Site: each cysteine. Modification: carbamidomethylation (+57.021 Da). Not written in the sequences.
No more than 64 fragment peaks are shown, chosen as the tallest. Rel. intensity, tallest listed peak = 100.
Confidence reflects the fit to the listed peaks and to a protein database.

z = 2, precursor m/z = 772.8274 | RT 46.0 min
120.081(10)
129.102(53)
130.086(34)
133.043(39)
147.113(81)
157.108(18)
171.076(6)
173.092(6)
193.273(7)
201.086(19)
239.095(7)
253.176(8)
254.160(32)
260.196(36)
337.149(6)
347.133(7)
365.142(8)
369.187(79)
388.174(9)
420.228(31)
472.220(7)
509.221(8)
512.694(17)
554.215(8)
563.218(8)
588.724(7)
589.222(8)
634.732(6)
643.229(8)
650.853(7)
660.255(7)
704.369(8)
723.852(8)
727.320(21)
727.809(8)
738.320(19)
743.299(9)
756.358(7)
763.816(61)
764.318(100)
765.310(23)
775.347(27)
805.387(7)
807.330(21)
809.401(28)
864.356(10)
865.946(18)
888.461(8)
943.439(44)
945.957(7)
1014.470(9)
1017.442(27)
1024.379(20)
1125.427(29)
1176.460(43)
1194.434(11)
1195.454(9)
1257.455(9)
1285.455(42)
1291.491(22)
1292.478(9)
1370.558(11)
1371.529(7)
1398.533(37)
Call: RPDCMFGCTCLK, confident, 99%
Formula: C62H101N19O19S4 | Theoretical neutral mass: 1543.6404 Da | Precursor error: -0.1 ppm | Matched intensity: 67% | Backbone bonds with an ion: 9 of 11 | Precursor neutral mass: 1543.640 Da | Order not fixed by the main ion series: R1-P2, C4-M5
Explained peaks: y1 at 147.113; y2 at 260.196; y3 at 420.228; y6 at 738.320; y9 at 1176.460; y10 at 1291.491; b2 at 254.160; b3 at 369.187; b5 at 660.255; b6 at 807.330; b7 at 864.356; b8 at 1024.379; b8++ at 512.694; b9 at 1125.427; b9++ at 563.218; b10 at 1285.455; b10++ at 643.229; b11 at 1398.533; y1-H2O at 129.102; y1-NH3 at 130.086; y11-H2O at 1370.558; y11-NH3 at 1371.529; b9-H2O++ at 554.215; a10 at 1257.455; prec-H2O++ at 763.816; prec-NH3++ at 764.318; imm F at 120.081; imm C(cam) at 133.043

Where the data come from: Organism: Homo sapiens. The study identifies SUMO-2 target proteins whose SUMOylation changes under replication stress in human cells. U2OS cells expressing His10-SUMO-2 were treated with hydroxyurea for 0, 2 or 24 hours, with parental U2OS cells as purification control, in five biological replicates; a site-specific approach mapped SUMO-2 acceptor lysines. Recorded for this sample: strain: U2OS; treatment: untreated; time: 0 h; extract: His10-SUMO-2 conjugate purification (denaturing). The sample was digested using trypsin. The fragmentation method was HCD.